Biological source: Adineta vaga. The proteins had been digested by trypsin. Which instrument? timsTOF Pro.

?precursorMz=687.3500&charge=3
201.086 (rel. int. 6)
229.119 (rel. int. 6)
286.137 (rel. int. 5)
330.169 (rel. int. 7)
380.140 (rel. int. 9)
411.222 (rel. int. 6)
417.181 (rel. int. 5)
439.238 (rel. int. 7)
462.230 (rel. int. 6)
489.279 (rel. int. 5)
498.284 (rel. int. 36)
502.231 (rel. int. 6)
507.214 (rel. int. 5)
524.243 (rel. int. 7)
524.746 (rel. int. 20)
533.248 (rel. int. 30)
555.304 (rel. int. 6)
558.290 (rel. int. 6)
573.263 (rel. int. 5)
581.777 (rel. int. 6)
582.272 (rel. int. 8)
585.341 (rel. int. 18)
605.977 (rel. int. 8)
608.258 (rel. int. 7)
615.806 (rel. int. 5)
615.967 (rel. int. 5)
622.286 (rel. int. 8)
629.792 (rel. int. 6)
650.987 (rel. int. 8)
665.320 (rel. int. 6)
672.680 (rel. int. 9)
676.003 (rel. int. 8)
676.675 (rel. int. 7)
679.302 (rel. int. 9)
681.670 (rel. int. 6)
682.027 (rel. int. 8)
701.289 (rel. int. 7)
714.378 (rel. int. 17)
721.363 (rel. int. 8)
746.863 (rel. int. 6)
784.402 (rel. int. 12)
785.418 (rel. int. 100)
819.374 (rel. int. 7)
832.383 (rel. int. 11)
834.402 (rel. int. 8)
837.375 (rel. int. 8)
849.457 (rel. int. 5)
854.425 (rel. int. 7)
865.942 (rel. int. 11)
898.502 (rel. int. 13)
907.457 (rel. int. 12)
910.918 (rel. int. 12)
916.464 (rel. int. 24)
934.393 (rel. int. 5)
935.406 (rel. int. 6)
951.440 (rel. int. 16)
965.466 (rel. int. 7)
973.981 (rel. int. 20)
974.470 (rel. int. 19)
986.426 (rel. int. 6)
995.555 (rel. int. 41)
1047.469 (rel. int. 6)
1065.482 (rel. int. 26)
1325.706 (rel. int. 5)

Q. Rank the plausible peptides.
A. LDTYDKNTNPIAEFYKK - 99%

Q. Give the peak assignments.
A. 201.086 [int AE], 229.119 [b2], 330.169 [b3], 411.222 [int PIAE], 417.181 [b7-NH3 2+], 489.279 [y8-H2O 2+], 498.284 [y8 2+], 524.243 [b9-H2O 2+], 533.248 [b9 2+], 555.304 [y9 2+], 558.290 [int PIAEF], 573.263 [b10-NH3 2+], 581.777 [b10 2+], 585.341 [y4], 608.258 [b5], 629.792 [b11-NH3 2+], 665.320 [b12-NH3 2+], 681.670 [precursor-NH3 3+], 714.378 [y5], 784.402 [y13 2+], 785.418 [y6], 832.383 [b7-H2O], 865.942 [y14 2+], 898.502 [y7], 907.457 [y15-H2O 2+], 916.464 [y15 2+], 951.440 [b8], 965.466 [y16-NH3 2+], 973.981 [y16 2+], 995.555 [y8], 1047.469 [b9-H2O], 1065.482 [b9]

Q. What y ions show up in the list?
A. y4, y5, y6, y7, y8, y9, y13, y14, y15 and y16.